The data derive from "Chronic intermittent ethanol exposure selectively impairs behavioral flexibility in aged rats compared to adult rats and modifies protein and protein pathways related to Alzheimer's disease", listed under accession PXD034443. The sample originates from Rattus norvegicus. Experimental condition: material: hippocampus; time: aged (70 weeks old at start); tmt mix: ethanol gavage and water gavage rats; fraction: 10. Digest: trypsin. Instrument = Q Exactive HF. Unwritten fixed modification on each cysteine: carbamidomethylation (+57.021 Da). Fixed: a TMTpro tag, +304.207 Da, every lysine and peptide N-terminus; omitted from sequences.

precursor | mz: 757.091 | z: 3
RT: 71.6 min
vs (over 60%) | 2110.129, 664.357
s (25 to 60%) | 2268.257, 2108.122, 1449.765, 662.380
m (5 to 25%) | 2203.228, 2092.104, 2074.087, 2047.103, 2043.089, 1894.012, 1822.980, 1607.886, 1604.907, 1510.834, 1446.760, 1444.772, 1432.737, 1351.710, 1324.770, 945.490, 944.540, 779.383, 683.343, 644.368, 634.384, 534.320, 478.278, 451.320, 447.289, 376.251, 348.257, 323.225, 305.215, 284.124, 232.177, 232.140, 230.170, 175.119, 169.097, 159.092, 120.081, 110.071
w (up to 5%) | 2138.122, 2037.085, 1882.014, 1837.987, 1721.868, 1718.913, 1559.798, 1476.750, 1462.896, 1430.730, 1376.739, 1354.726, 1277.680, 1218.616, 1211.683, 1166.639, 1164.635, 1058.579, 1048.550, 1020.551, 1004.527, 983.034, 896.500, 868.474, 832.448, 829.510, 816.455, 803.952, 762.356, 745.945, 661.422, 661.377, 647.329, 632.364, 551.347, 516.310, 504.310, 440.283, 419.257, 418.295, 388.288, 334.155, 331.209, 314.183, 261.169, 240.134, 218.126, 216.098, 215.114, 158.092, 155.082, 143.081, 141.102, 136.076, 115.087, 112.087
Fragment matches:
175.119	y1 +R
232.140	y2 +G
331.209	y3 +V
478.278	y4 +F
664.357	y5 +W
779.383	y6 +D
1211.683	y7 +K
1324.770	y8 +L
1510.834	y10 +GE
1607.886	y11 +P
868.474	y12 2+ +Q
1822.980	y13 +S
1894.012	y14 +A
376.251	b1 +A
447.289	b2 +A
534.320	b3 +S
662.380	b4 +Q
816.455	b6 +PG
945.490	b7 +E
1058.579	b8 +L
745.945	b9 2+ +K
896.500	b11 2+ +DW
158.092	y1-NH3
215.114	y2-NH3
314.183	y3-NH3
647.329	y5-NH3
762.356	y6-NH3
1718.913	y12-NH3
516.310	b3-H2O
644.368	b4-H2O
348.257	a1
634.384	a4
284.124	internal PGE
661.422	internal LKD
829.510	internal PGELK
944.540	internal PGELKD
112.087	Imm-R-NH3
120.081	Imm-F
159.092	Imm-W
305.215	intact tag
Proposed sequence: AASQPGELKDWFVGR (confidence 99%)
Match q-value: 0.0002
Taxon: Rattus norvegicus
Precursor neutral mass: 2268.251 Da
Order not fixed by the main ion series: none